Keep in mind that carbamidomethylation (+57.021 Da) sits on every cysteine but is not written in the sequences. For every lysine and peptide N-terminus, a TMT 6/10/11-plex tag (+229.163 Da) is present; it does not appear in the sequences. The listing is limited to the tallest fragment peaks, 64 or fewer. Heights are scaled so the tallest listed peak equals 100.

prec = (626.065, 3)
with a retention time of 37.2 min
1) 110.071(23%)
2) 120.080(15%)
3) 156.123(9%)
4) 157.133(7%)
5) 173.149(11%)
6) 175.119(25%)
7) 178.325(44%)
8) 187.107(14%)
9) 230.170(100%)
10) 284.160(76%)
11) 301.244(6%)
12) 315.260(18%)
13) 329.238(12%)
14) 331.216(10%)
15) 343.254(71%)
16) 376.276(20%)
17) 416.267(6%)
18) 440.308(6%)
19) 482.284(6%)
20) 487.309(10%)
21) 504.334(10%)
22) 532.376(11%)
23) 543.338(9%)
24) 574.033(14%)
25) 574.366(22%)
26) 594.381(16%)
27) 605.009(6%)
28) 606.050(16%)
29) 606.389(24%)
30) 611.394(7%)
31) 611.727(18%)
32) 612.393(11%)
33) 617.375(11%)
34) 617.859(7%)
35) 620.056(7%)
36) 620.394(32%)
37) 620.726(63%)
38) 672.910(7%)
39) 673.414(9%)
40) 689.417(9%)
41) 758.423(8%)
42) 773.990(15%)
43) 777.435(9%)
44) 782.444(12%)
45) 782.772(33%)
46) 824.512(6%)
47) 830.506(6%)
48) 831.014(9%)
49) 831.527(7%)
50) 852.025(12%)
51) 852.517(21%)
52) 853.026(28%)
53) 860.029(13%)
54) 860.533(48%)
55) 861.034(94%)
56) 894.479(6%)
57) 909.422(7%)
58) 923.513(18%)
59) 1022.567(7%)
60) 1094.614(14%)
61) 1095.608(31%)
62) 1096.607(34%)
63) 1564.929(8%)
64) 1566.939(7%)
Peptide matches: {"TLATLKEEKR": "strong"}
Elemental formula: C75[13C]12H153N18[15N]3O23
Theoretical neutral mass: 1875.1762 Da
Bonds covered: 4 of 9
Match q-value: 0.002
Protein: Methionine synthase reductase (MTRR, Q9UBK8)
Protein positions: 682-691
Measured neutral mass: 1875.173 Da
Fragment assignments: y1 (175.119); cleaved tag (230.170); b1 (331.216); y2 (532.376); y5²⁺ (574.366); precursor-H2O³⁺ (620.056); precursor-NH3³⁺ (620.394); precursor-NH3³⁺ 13C (620.726); b8²⁺ (672.910); b8²⁺ 13C (673.414)

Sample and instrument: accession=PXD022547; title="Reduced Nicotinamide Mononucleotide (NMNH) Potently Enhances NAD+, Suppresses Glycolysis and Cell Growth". This sample is of Homo sapiens origin. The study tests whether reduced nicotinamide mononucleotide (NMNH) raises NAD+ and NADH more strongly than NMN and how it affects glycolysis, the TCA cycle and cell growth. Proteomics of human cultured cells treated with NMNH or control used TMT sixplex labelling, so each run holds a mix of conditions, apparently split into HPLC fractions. Sample conditions: material: cultured cells. Digested with trypsin. These are HCD spectra acquired on Orbitrap Fusion Lumos.